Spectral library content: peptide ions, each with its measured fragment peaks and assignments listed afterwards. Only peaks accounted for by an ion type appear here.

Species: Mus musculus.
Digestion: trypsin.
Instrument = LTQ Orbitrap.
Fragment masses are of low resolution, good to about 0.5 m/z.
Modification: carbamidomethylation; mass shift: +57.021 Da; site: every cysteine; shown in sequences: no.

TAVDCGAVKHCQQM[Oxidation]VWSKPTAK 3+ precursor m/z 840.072
416.3 31 y4
711.7 100 y18^3
783.0 92 y20^3
809.3 71 y13^2
817.5 52 y7
873.3 59 y14^2
944.7 35 b16^2
986.4 32 y17^2
987.9 45 b17^2
1021.4 35 b10-H2O
1051.9 38 b18^2
1066.4 43 y18^2
1186.7 29 b21^2
Chance of being right: 99%